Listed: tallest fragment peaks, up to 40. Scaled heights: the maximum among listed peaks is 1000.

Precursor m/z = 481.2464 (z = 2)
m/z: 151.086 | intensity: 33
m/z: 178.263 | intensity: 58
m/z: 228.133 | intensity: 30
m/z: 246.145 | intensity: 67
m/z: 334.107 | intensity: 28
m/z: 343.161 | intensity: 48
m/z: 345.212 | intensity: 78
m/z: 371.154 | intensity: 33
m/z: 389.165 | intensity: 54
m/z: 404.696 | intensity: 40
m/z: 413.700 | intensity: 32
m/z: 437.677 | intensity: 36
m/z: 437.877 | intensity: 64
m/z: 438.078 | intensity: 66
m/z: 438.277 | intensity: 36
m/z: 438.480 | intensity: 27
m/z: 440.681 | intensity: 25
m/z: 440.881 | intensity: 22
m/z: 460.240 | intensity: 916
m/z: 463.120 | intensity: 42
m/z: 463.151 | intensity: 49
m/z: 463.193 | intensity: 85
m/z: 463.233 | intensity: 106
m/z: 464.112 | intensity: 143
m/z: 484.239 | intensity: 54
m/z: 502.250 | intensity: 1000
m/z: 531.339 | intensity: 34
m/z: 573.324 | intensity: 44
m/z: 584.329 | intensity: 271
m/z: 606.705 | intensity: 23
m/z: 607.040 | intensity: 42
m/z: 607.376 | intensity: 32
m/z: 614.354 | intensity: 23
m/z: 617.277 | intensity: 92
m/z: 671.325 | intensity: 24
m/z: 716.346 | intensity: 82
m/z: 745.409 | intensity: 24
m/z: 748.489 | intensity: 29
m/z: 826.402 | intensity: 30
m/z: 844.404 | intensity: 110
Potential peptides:
* DTTAIDVQV - very high, 99%
Chemical formula: C40H68N10O17 | Bond coverage: 6 of 8 | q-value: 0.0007 | Protein match: Vacuolar protein sorting-associated protein 51 homolog (VPS51, Q9UID3) | Residues: 619-627 | Measured neutral mass: 960.478 Da | Residues whose order the peaks leave open: D1-T2, T3-A4
Peak labels:
228.133  y2-H2O
246.145  y2
343.161  int DVQ
345.212  y3
371.154  b4-H2O
389.165  b4
460.240  y4
484.239  b5-H2O
502.250  b5
573.324  y5
617.277  b6
716.346  b7
745.409  y7
844.404  b8

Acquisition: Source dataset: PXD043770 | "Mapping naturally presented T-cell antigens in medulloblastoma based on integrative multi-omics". Species: Homo sapiens. The sample: material: brain tumor tissue; clinical group: medulloblastoma; extract: HLA class I immunoprecipitation (W6/32). The peptides were measured without protease digestion. The mass spectrometer used was Orbitrap Fusion Lumos, with CID as the fragmentation method.